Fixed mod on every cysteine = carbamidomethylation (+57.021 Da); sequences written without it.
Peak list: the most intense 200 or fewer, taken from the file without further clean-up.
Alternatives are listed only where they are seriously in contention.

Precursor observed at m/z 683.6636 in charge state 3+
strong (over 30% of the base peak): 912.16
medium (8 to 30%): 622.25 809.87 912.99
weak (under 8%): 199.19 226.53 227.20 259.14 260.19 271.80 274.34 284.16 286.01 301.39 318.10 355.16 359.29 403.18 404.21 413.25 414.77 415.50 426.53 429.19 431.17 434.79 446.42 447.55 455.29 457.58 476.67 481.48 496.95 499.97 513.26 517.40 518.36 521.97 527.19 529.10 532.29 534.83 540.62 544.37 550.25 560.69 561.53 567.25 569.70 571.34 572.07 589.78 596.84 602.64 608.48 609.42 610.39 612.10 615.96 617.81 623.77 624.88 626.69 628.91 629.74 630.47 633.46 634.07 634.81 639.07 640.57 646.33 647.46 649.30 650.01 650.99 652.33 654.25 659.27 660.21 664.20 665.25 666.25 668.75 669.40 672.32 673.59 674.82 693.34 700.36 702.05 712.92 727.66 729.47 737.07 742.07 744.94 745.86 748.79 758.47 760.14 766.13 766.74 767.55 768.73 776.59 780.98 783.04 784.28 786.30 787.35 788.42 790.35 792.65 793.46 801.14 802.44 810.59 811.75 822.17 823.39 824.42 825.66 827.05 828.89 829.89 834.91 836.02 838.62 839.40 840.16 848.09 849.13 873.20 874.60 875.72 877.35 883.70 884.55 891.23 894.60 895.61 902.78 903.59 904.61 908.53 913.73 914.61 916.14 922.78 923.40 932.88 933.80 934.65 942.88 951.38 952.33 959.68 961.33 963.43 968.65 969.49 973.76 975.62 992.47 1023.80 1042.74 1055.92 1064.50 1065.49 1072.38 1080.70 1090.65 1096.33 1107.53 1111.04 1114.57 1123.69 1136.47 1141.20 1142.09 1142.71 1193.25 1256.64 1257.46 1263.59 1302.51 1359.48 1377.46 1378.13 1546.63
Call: LLGFSCDDVESHKDWIK
P(correct): 90%
Competing matches: none
Modifications: only the fixed ones
Molecular formula: C91H137N23O29S
Theoretical neutral mass: 2047.9673 Da
Share of listed intensity explained: 57%
Cleavages seen: 5 of 16
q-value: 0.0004
Neutral mass: 2047.969 Da
Ions assigned: 608.48 is y15 3+, 646.33 is y16 3+, 766.74 is y12 2+, 809.87 is y13 2+, 883.70 is y14 2+, 902.78 is y15-H2O 2+, 912.16 is y15 2+, 968.65 is y16 2+

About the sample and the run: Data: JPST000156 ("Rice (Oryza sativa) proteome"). The sample was obtained from Oryza sativa. Conditions of this sample: material: undifferentiated cultured cells; extract: tryptic digest. Enzyme: trypsin. Note that the instrument was LTQ Orbitrap. Fragment m/z values are accurate only to about 0.5.